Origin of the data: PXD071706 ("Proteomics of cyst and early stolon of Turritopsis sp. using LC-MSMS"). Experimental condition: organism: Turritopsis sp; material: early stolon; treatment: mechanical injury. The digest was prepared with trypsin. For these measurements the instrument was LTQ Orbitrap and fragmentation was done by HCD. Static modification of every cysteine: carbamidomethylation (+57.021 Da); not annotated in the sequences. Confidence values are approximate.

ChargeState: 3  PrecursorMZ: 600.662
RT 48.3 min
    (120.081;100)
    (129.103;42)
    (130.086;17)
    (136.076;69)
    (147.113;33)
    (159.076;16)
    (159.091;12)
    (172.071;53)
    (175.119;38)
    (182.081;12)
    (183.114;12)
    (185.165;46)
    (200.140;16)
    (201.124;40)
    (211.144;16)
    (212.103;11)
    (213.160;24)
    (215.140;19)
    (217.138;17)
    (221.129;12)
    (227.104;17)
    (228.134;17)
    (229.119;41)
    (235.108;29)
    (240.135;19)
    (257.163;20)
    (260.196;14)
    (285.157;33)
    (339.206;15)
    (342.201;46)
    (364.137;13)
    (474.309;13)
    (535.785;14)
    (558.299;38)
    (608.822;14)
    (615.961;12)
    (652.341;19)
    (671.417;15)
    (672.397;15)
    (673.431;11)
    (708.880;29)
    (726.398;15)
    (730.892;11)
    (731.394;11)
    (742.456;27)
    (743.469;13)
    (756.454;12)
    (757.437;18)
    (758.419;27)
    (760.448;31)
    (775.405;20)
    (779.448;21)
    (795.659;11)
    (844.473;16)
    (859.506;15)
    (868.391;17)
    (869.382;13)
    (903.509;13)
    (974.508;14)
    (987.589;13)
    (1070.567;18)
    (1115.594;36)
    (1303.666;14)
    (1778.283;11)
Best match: GNIVISTPDKWDVLSR
Probability: 99%
Alternatives: -
Elemental formula: C80H130N22O25
Calculated mass: 1798.9577 Da
Intensity explained: 26%
Bonds covered: 10 of 15
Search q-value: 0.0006
Observed mass: 1798.964 Da
Fragment ions: 172.071: b2, 558.299: y9++, 175.119: y1, 1115.594: y9, 285.157: b3, 708.880: y12++, 758.419: y13++, 775.405: y6, 257.163: a3, 652.341: y11++, 608.822: y10++, 1303.666: y11, 903.509: y7, 474.309: y4, 159.091: imm. W